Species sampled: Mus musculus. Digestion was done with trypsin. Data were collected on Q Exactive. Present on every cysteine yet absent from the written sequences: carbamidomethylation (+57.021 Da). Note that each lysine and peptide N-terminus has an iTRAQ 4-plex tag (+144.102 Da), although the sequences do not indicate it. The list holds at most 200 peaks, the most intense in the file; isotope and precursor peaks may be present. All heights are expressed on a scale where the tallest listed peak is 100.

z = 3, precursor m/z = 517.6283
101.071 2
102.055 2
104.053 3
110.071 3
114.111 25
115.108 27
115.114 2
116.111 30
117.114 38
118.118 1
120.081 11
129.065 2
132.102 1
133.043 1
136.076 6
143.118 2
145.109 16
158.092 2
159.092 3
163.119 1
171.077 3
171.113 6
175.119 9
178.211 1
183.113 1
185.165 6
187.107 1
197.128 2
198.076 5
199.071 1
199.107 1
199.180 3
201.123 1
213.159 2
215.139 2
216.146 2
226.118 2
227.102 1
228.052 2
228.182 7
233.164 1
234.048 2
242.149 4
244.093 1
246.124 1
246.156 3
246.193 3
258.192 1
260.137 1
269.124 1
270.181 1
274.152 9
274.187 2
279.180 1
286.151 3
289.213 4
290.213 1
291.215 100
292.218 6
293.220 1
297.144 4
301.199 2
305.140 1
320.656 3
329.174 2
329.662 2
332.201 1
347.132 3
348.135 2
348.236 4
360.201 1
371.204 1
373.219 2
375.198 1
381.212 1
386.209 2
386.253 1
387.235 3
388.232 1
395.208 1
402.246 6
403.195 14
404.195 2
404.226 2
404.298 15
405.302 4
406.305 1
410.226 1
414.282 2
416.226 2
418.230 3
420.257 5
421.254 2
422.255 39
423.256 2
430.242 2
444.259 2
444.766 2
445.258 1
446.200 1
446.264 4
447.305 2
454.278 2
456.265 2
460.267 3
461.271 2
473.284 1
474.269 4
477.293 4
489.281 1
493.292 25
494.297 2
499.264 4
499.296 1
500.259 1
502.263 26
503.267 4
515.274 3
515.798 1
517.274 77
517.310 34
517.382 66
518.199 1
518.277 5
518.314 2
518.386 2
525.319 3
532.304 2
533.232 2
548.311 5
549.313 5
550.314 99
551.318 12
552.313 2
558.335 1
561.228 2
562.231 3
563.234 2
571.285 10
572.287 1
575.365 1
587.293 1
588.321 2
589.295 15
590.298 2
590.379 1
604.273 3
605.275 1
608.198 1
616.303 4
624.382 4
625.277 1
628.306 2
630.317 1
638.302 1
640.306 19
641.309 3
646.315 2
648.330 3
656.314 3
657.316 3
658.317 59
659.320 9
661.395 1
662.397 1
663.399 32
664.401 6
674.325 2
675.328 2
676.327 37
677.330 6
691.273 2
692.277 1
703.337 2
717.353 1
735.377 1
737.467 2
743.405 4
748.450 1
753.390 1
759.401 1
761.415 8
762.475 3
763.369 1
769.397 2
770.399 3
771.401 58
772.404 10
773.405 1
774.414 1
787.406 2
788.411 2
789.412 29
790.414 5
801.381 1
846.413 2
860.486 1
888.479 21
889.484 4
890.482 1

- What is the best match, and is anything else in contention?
  EEVSSLVIGAMK [0.99]

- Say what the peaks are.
  101.071 -> internal GA-CO | 102.055 -> imm E | 104.053 -> imm M | 114.111 -> tag reporter | 115.108 -> tag reporter | 115.114 -> tag reporter | 116.111 -> tag reporter | 117.114 -> tag reporter | 118.118 -> tag reporter iso1 | 129.065 -> internal GA | 143.118 -> internal IG-CO | 145.109 -> whole tag | 171.113 -> internal IG | 183.113 -> internal SL-H2O | 185.165 -> internal LV-CO | 187.107 -> internal VS | 201.123 -> internal SL | 213.159 -> internal LV | 242.149 -> internal IGA | 246.156 -> a1 | 270.181 -> internal VIG | 274.152 -> b1 | 274.187 -> y1-NH3 | 291.215 -> y1 | 292.218 -> y1 iso1 | 293.220 -> y1 iso2 | 332.201 -> y5²⁺ | 375.198 -> a2 | 403.195 -> b2 | 404.195 -> b2 iso1 | 422.255 -> y2 | 423.256 -> y2 iso1 | 473.284 -> y8-NH3²⁺ | 474.269 -> a3 | 493.292 -> y3 | 494.297 -> y3 iso1 | 502.263 -> b3 | 503.267 -> b3 iso1 | 532.304 -> y4-H2O | 550.314 -> y4 | 551.318 -> y4 iso1 | 571.285 -> b4-H2O | 572.287 -> b4-H2O iso1 | 589.295 -> b4 | 590.298 -> b4 iso1 | 648.330 -> a5 | 658.317 -> b5-H2O | 659.320 -> b5-H2O iso1 | 663.399 -> y5 | 664.401 -> y5 iso1 | 676.327 -> b5 | 677.330 -> b5 iso1 | 761.415 -> a6 | 771.401 -> b6-H2O | 772.404 -> b6-H2O iso1 | 773.405 -> b6-H2O iso2 | 774.414 -> b6-H2O iso3 | 789.412 -> b6 | 790.414 -> b6 iso1 | 860.486 -> a7 | 888.479 -> b7 | 889.484 -> b7 iso1 | 890.482 -> b7 iso2

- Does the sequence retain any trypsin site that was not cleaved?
  The peptide contains none.

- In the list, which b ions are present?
  b1, b2, b3, b4, b5, b6 and b7.

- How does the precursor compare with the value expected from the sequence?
  m/z calculated: 517.6282. Resulting error: +0.1 ppm.

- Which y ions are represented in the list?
  y1, y2, y3, y4 and y5.